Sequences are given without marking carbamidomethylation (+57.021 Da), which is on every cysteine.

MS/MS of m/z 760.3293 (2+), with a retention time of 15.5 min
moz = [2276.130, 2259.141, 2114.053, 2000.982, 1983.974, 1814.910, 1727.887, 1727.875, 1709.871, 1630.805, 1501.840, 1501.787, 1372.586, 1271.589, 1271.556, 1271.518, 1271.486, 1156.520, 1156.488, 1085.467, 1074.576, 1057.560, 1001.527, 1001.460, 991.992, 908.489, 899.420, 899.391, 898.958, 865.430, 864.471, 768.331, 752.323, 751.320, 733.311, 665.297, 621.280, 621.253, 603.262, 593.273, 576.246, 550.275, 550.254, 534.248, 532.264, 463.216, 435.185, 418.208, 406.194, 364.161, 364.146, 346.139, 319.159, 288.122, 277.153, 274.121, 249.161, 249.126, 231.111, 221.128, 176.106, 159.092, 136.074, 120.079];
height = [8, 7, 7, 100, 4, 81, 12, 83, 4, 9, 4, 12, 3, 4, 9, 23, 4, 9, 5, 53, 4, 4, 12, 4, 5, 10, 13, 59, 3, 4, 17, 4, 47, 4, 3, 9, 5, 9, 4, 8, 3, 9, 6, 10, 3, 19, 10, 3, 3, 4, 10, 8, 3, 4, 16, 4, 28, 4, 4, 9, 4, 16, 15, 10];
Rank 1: FTDAWFSMAGSGDK
Probability: 0.99
Other possibilities: none in contention
Modified residues: none
Calculated monoisotopic mass: 1518.6449 Da
Precursor error: -0.6 ppm
Cleavages seen: 11 of 13
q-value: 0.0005
Observed mass: 1518.644 Da
Residues the ladder does not order: G12-K14
Ions assigned:
ion	m/z
imm. F	120.079
imm. W	159.092
a2	221.128
b2-H2O	231.111
b2	249.126
y3	319.159
b3-H2O	346.139
b3	364.146
y4	406.194
b4	435.185
y5	463.216
y6	534.248
b5-H2O	603.262
y7	665.297
parent-H2O 2+	751.320
y8	752.323
b6	768.331
y9	899.391
y10	1085.467
y11	1156.520
y12	1271.518
y13	1372.586
Likely also present: YLWSPEGQEIAANNYLRPR/3 at m/z 759.72, with b2 277.153, y9 1074.576, y13 1501.787, y15 1727.875, y16 1814.910, y17 2000.982

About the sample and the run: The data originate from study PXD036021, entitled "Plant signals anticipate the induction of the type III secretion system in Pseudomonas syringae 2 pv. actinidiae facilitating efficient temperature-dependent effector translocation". The sample derives from Pseudomonas syringae. Sample conditions: material: culture supernatant (secretome); medium: hrp-inducing minimal medium (HIM). Peptides were generated by digestion with trypsin. Instrument of acquisition: TripleTOF 5600.